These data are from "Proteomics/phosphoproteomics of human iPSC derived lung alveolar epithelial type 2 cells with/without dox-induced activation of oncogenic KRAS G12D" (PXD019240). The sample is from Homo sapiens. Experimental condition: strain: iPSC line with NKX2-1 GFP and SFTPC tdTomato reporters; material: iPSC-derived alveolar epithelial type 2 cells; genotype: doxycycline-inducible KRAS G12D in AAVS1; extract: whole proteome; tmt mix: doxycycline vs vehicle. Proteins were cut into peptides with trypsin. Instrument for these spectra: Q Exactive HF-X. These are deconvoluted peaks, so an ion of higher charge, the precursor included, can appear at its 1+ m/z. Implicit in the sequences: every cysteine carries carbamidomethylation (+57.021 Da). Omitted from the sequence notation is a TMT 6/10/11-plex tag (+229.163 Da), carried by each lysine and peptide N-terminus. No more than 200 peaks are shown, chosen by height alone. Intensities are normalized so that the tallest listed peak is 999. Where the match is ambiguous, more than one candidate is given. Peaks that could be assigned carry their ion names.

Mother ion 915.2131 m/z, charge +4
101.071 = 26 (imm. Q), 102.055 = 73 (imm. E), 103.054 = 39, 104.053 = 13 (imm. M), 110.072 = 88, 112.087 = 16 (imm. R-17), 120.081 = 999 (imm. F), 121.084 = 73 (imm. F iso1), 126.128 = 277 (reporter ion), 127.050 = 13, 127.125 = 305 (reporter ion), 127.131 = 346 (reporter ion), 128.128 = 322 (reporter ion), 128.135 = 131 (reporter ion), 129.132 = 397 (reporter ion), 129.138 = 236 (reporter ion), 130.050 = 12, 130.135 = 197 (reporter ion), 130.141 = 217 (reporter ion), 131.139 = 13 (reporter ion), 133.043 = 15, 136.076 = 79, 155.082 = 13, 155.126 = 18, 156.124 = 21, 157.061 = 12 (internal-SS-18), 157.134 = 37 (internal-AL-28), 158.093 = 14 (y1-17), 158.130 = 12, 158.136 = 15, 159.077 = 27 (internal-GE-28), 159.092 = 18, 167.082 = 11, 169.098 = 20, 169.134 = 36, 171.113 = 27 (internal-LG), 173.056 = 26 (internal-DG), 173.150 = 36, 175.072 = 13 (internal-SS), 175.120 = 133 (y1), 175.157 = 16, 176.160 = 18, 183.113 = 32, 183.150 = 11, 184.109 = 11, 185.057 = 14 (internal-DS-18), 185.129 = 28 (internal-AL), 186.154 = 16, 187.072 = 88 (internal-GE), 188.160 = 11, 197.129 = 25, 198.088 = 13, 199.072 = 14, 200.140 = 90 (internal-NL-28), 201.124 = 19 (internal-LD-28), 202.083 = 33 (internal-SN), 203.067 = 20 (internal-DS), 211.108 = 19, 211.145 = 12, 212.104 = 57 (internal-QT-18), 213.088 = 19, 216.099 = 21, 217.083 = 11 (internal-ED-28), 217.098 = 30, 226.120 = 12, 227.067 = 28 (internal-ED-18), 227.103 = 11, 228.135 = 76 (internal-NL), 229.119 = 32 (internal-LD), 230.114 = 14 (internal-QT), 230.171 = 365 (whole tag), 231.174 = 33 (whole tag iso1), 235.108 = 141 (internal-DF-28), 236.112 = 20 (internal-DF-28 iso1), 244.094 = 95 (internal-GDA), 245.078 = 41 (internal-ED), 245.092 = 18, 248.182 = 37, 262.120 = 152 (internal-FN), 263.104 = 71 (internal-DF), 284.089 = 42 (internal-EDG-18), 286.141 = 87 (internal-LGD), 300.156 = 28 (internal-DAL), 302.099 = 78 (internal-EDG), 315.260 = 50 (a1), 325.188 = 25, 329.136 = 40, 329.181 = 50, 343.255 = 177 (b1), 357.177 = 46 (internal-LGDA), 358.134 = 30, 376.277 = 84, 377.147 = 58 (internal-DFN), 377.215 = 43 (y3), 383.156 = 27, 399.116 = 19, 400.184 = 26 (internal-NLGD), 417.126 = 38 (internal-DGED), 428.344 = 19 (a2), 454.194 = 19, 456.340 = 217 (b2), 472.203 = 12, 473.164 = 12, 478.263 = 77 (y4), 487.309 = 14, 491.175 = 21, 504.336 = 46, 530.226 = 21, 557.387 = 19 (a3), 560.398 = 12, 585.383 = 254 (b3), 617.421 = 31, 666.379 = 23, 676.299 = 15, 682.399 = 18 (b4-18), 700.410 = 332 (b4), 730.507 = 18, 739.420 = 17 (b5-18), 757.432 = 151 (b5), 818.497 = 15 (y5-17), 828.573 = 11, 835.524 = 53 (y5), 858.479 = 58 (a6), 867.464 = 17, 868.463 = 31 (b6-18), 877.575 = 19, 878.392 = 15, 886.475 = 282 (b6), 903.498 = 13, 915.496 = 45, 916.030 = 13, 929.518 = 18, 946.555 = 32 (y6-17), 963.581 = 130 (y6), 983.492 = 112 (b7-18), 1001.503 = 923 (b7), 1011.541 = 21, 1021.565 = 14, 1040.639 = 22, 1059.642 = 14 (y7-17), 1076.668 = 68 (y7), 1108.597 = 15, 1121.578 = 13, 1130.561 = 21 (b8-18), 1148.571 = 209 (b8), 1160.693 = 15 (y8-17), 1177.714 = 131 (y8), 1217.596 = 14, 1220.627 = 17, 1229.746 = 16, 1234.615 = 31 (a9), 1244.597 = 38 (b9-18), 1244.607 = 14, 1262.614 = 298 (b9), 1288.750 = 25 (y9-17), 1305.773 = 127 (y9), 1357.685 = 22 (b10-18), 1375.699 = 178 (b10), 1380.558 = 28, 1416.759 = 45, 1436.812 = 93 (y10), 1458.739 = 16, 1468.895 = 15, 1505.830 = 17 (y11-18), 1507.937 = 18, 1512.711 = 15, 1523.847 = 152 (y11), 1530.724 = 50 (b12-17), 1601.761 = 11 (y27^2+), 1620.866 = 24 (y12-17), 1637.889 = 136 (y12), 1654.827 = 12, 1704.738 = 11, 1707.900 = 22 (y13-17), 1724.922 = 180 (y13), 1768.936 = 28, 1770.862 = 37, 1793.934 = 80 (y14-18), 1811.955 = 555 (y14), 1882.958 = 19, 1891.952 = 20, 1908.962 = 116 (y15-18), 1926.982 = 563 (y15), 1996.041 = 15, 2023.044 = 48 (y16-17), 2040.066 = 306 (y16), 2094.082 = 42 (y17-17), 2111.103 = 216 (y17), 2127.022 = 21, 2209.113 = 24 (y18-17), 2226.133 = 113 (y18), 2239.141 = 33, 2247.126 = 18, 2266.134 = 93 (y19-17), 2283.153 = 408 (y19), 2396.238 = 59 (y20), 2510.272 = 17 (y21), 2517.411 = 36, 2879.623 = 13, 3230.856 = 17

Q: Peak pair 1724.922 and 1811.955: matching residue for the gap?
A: They sit 87.033 apart, and that matches serine (S) (residue mass 87.032).

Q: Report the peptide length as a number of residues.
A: 29 residues.

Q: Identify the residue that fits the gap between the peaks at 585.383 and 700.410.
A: The gap is 115.027, which matches aspartate (D), residue mass 115.027.

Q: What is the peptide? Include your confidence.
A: LLEDGEDFNLGDALDSSNSMQTIQKTTTR
Conf.: near certain

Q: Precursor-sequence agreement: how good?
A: Compared with the calculated m/z (915.2134), the error amounts to -0.3 ppm.